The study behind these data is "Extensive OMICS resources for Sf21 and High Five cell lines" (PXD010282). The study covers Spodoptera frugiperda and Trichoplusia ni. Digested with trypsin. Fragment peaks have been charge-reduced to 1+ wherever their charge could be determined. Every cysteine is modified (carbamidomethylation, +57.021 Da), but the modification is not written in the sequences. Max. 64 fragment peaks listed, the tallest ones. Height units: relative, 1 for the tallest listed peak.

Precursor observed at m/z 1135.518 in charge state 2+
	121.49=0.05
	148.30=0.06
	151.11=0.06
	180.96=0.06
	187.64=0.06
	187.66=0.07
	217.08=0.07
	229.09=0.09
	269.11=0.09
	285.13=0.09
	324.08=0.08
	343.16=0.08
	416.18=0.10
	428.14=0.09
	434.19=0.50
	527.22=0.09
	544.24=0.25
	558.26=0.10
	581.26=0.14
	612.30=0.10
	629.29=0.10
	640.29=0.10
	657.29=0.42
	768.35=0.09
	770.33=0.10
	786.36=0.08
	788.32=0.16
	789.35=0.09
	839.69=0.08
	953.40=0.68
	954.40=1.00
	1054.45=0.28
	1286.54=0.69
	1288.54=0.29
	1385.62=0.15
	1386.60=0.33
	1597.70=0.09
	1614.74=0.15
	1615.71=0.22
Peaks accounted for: y3 434.19, y4 581.26, y8 953.40, y9 1054.45, y11 1286.54, y12 1385.62, b5 558.26, b7 786.36, y3-H2O 416.18, b6-NH3 640.29, b7-H2O 768.35
Possible peptides:
1) LSENNVEVVTMTPGSMFHMF | high, 90%
Share of listed intensity explained: 40%
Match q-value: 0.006
Order not shown by the fragments: L1-N5, V6-E7, T10-M11, P13-M16, H18-F20